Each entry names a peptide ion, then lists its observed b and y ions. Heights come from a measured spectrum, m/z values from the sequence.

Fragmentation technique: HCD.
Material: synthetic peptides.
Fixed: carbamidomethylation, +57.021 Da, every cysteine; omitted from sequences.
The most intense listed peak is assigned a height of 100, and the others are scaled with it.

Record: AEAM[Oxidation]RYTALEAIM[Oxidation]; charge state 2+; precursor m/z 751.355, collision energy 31
[166.053]=100 y1,[201.087]=9 b2
[272.124]=2 b3,[279.137]=55 y2
[350.174]=16 y3,[420.189]=2 b7++
[455.708]=8 b8++,[479.217]=6 y4
[512.250]=17 b9++,[575.261]=3 b5
[576.771]=33 b10++,[592.301]=2 y5
[612.290]=14 b11++,[738.324]=4 b6
[839.372]=9 b7,[910.409]=21 b8
[1023.493]=21 b9,[1152.535]=31 b10
[1223.573]=45 b11,[1336.657]=19 b12

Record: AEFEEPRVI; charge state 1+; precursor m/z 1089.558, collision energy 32
[201.087]=4 b2,[348.155]=5 b3
[477.198]=6 b4,[484.324]=100 y4
[606.241]=4 b5,[613.367]=13 y5
[859.394]=13 b7,[889.478]=35 y7
[958.463]=5 b8

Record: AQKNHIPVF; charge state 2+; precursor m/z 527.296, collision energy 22
[166.086]=9 y1,[200.103]=13 b2
[265.155]=4 y2,[346.696]=5 b6++
[362.207]=78 y3,[395.222]=7 b7++
[427.748]=5 y7++,[442.241]=2 b4
[444.756]=76 b8++,[475.292]=6 y4
[491.777]=3 y8++,[579.300]=9 b5
[612.350]=1 y5,[692.384]=100 b6
[726.393]=3 y6,[789.437]=1 b7
[854.488]=13 y7,[888.505]=6 b8

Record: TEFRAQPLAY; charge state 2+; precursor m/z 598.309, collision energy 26
[182.081]=46 y1,[231.098]=10 b2
[253.118]=47 y2,[366.202]=1 y3
[367.185]=22 b6++,[415.711]=62 b7++
[463.255]=45 y4,[472.253]=45 b8++
[507.772]=69 b9++,[534.267]=3 b4
[605.304]=4 b5,[733.363]=100 b6
[818.452]=2 y7,[943.500]=59 b8
[965.520]=10 y8,[1014.537]=40 b9

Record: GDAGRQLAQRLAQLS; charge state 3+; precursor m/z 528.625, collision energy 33
[106.050]=17 y1,[173.056]=4 b2
[219.134]=8 y2,[349.683]=1 b7++
[527.281]=5 b10++,[585.274]=2 b6
[619.342]=31 b12++,[670.891]=3 y12++
[683.371]=100 b13++,[698.358]=2 b7
[706.410]=5 y13++,[739.913]=13 b14++
[815.473]=2 y7